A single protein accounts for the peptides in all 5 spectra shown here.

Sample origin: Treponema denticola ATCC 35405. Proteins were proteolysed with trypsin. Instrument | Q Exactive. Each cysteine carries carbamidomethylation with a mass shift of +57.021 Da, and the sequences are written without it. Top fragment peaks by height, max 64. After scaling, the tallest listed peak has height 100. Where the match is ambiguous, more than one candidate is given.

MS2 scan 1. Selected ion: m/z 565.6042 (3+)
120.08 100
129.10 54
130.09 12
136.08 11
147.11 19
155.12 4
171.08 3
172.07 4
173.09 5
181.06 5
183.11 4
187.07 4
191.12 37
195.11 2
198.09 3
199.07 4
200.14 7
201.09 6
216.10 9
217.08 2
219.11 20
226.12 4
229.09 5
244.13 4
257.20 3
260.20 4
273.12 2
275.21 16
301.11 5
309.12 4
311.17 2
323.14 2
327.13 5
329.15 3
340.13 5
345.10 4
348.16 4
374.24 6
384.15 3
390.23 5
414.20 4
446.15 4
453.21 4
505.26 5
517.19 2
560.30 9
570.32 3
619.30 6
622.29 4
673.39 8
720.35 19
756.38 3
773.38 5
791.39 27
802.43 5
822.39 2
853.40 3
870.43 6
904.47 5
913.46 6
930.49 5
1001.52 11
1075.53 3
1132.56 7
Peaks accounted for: 120.08 F immonium, 129.10 y1-H2O, 130.09 y1-NH3, 147.11 y1, 172.07 internal GN, 173.09 internal AT, 191.12 a2, 198.09 internal SQ-H2O, 199.07 internal ES-H2O, 201.09 internal AE, 216.10 internal SQ, 217.08 internal ES, 219.11 b2, 229.09 internal GGN, 244.13 y4-H2O(2+), 257.20 y2-H2O, 273.12 internal SQG, 275.21 y2, 345.10 internal NDD, 348.16 b3, 390.23 y3, 446.15 internal TNDD, 505.26 y4, 619.30 y5, 720.35 y6, 773.38 y7-H2O, 791.39 y7, 904.47 y8, 1075.53 y10, 1132.56 y11
Best hit: FAESQGGNIATNDDKK, very strong

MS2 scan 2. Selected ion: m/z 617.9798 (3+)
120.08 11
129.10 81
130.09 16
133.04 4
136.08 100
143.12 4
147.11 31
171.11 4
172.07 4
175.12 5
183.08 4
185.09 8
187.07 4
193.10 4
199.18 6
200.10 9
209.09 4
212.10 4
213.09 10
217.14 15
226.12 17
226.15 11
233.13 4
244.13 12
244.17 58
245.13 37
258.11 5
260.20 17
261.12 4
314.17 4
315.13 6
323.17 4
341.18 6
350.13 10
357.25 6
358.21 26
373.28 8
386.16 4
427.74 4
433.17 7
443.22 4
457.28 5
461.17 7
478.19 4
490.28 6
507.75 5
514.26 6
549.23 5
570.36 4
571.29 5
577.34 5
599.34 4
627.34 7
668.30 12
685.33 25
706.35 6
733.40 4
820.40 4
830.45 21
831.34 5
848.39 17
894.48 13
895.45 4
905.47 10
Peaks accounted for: 129.10 y1-H2O, 130.09 y1-NH3, 136.08 Y immonium, 143.12 internal VA-CO, 147.11 y1, 171.11 internal VA, 172.07 internal GN, 187.07 internal EG, 200.10 internal AQ, 226.12 b2-NH3, 226.15 y2-H2O, 244.17 y2, 258.11 internal QE, 315.13 internal NAE, 350.13 internal EGY, 357.25 y3, 478.19 internal QEGY, 514.26 b5, 571.29 b6, 577.34 y5, 668.30 b7-NH3, 685.33 b7, 820.40 a8, 848.39 b8, 905.47 y8
Best hit: KNAEAGNYVAQEGYIPK, very strong

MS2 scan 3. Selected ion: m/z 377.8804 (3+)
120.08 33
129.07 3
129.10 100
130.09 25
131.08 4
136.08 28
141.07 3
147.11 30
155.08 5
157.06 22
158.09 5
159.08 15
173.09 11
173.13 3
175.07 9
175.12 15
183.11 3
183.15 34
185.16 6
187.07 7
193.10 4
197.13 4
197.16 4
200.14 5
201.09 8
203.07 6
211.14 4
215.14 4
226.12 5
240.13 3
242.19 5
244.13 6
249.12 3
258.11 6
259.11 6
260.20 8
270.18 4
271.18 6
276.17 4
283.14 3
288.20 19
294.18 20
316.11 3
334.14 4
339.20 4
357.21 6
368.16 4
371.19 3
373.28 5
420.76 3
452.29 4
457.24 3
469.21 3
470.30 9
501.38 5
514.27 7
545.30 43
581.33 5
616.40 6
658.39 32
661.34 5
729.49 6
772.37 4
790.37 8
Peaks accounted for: 129.10 y1-H2O, 130.09 y1-NH3, 147.11 y1, 175.07 a2, 203.07 b2, 242.19 y2-H2O, 260.20 y2, 373.28 y3, 420.76 y7-H2O(2+), 501.38 y4, 616.40 y5, 729.49 y6
Best hit: SDAELDKLLK, very strong

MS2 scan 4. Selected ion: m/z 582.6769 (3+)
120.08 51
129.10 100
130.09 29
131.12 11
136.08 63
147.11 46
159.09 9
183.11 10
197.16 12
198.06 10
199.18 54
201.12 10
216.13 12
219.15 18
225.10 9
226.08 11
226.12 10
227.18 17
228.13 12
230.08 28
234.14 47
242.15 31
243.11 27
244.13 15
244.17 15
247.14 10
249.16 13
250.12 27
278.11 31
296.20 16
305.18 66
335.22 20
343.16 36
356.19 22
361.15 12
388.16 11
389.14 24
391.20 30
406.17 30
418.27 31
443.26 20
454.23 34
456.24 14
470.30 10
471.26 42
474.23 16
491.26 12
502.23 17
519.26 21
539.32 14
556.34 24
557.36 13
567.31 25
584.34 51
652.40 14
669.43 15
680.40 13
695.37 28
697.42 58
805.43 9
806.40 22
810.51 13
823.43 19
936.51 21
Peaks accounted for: 129.10 y1-H2O, 130.09 y1-NH3, 136.08 Y immonium, 147.11 y1, 199.18 a2, 201.12 y4-NH3(2+), 216.13 y2-H2O, 227.18 b2, 228.13 internal NL, 230.08 internal DN, 234.14 y2, 242.15 internal IQ, 243.11 internal QN, 244.13 internal KD, 250.12 internal NY-CO, 278.11 internal NY, 305.18 y3, 343.16 internal DNL, 356.19 internal IQN, 391.20 internal NYI, 406.17 internal QNY, 418.27 y4, 456.24 internal DNLI, 470.30 b4, 471.26 internal IKDN, 519.26 internal IQNY, 556.34 a5, 567.31 b5-NH3, 584.34 b5, 669.43 a6, 680.40 b6-NH3, 695.37 y6, 697.42 b6, 806.40 y7-NH3, 810.51 b7, 823.43 y7, 936.51 y8
Best hit: IIKDNLIIQNYIASK, very strong

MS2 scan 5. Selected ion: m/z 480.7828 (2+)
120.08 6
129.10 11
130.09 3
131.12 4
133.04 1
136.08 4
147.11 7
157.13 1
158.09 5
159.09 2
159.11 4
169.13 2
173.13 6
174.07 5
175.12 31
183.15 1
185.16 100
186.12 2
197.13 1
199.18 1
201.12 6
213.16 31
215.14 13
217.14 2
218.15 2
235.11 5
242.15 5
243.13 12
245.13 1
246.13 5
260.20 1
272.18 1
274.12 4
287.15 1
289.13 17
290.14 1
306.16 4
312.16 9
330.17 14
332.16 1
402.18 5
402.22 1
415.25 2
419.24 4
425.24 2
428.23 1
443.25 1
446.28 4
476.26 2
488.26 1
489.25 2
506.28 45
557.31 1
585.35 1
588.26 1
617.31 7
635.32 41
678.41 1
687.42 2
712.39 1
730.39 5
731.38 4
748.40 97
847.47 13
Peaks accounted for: 158.09 y1-NH3, 173.13 internal SL-CO, 175.12 y1, 185.16 a2, 201.12 internal SL, 213.16 b2, 215.14 internal LE-CO, 243.13 internal LE, 245.13 y4-NH3(2+), 289.13 y2-NH3, 306.16 y2, 312.16 internal LES-H2O, 330.17 internal LES, 332.16 internal SLM, 419.24 y3, 443.25 internal LESL, 488.26 y4-H2O, 489.25 y4-NH3, 506.28 y4, 617.31 y5-H2O, 635.32 y5, 730.39 y6-H2O, 731.38 y6-NH3, 748.40 y6, 847.47 y7
Best hit: LVLESLMR, very strong

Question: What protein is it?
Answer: peptidylprolyl isomerase (TDE_1658, Q73M52).

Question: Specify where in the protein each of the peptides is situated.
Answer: FAESQGGNIATNDDKK (49-64), LVLESLMR (65-72), IIKDNLIIQNYIASK (143-157), KNAEAGNYVAQEGYIPK (229-245), SDAELDKLLK (348-357).

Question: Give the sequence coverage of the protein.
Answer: The peptides cover 66 of the 358 residues, i.e. 18%.